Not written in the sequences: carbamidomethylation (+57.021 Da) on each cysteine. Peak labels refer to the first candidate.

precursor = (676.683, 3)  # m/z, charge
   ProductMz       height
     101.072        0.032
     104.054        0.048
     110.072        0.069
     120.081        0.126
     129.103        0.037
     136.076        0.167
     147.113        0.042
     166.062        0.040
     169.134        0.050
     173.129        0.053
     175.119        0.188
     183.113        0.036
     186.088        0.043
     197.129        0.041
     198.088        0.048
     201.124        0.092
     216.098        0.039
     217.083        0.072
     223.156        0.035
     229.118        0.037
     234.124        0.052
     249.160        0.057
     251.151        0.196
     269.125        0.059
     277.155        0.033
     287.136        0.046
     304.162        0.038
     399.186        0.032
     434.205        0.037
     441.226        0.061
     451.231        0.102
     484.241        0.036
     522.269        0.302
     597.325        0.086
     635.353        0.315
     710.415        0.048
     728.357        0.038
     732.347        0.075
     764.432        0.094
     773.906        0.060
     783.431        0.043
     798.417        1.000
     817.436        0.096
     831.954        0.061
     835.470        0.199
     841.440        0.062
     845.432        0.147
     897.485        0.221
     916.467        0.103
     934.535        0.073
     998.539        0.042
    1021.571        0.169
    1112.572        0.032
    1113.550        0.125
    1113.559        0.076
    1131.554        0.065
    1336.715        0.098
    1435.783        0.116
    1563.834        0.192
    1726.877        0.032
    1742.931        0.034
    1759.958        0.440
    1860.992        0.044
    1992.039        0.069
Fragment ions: 175.12: y1 +R; 304.16: y2 +E; 451.23: y3 +F; 522.27: y4 +A; 635.35: y5 +I; 798.42: y6 +Y; 897.49: y7 +V; 998.54: y8 +T; 1112.57: y9 +N; 251.15: b2 +LH; 441.23: b3 +W(kyn); 732.35: b6 +FSG; 845.43: b7 +I; 916.47: b8 +A; 1131.55: b10 +NT; 287.14: y2-NH3; 434.21: y3-NH3; 1113.55: b10-H2O; 223.16: a2; 817.44: a7; 173.13: int. TV-CO; 183.11: int. TV-H2O; 186.09: int. AN; 198.09: int. NT-H2O; 201.12: int. TV; 216.10: int. NT; 249.16: int. YI-CO; 277.16: int. YI; 110.07: immonium H; 120.08: immonium F; 136.08: immonium Y
Potential peptides:
* LHW(kyn)FSGIANTVYIAFER (fairly high, 90%)
Monoisotopic mass: 2027.0265 Da
Matched intensity: 60%
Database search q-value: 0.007
Residues whose order the peaks leave open: L1-H2, F4-G6

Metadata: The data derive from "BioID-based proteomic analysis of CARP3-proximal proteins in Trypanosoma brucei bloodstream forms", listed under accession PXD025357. Taxon: Trypanosoma brucei. Proteins were digested with trypsin. The spectra were recorded on Q Exactive. Charge deconvolution was applied to those fragments whose charge was readable.